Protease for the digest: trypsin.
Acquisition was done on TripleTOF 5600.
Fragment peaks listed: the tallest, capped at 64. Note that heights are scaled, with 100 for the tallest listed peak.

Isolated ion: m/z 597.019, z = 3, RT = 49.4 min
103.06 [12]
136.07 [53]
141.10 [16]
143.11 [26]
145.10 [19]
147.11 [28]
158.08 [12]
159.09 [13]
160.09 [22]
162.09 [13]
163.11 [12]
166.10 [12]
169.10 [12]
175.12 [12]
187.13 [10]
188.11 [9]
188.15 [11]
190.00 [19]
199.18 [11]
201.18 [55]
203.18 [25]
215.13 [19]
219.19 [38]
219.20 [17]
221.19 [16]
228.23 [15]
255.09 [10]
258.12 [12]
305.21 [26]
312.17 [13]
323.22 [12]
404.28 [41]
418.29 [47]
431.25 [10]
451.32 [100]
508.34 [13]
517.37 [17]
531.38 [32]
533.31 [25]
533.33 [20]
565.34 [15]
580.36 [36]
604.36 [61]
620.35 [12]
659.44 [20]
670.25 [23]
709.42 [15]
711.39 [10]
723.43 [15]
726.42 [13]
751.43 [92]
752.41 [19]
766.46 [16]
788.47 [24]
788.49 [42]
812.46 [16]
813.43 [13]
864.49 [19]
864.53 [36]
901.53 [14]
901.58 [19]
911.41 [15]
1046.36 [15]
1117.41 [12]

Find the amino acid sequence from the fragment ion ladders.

Converting the precursor at m/z 597.019 (3+) to neutral mass gives 1788.035 Da.

Reading from the C-terminal end, the y series starts at water plus a proton (19.018):
y1 451.32: +432.30 = K(+304.21)
y2 580.36: +129.04 = E
y3 711.39: +131.03 = M
y4 812.46: +101.07 = T
Interval from the last y ion to the full peptide (MH+): 976.58 = an unread stretch

Reading from the N-terminal end, the b series starts at a proton (1.007):
b1 404.28: +403.27 = V with the terminal +304.21
b2 533.33: +129.05 = E
b3 604.36: +71.03 = A
b4 751.43: +147.07 = F
b5 864.53: +113.10 = L/I

Joining the ladders at b 864.53 and y 812.46: 113.06 = L/I

Peptide matched to the spectrum: (itraq8)-VEAFLITMEK(itraq8), computed mass 1788.032 Da. These steps cannot tell L from I.

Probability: 90%
Fragment annotation:
ion	m/z
b1	404.28
y1	451.32
b2	533.33
y2	580.36
b3	604.36
y8-NH3^2	620.35
y3	711.39
a4	723.43
b4	751.43
y4	812.46
b5	864.53